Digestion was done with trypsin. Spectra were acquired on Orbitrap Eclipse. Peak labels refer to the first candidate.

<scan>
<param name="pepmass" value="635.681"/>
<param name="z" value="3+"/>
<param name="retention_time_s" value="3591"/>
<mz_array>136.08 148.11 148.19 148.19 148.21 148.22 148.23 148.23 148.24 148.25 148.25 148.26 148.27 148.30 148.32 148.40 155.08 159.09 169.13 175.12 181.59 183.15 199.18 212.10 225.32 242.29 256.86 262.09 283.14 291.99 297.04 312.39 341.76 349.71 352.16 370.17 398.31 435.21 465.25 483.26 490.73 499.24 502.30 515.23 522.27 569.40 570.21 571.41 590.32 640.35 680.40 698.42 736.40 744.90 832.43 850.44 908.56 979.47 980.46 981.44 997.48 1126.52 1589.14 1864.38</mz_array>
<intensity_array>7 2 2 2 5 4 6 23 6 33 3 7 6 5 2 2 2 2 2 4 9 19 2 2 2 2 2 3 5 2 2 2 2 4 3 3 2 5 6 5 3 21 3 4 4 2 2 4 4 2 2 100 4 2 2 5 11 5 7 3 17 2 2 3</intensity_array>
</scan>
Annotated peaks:
m/z 155.08: internal GP
m/z 175.12: y1
m/z 212.10: internal GPG
m/z 262.09: internal NM[Oxidation]
m/z 283.14: b4
m/z 349.71: y6++
m/z 352.16: b5-H2O
m/z 370.17: b5
m/z 465.25: b6-H2O
m/z 483.26: b6
m/z 502.30: y4
m/z 522.27: b7-H2O
m/z 698.42: y6
m/z 736.40: b9
m/z 832.43: b10-H2O
m/z 850.44: b10
m/z 908.56: y8
m/z 979.47: b11-H2O
m/z 980.46: b11-NH3
m/z 997.48: b11
Peptide: AGPGSLGPVNM[Oxidation]PIPVVIDR (near certain, 99%)
Mods: oxidation on M11
Formula: C84H141N23O25S
Calculated mass: 1904.0190 Da
Share of listed intensity explained: 46%
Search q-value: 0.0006
Order taken from the database: A1-G4, G7-V9, P12-I13, P14-V15, V16-D18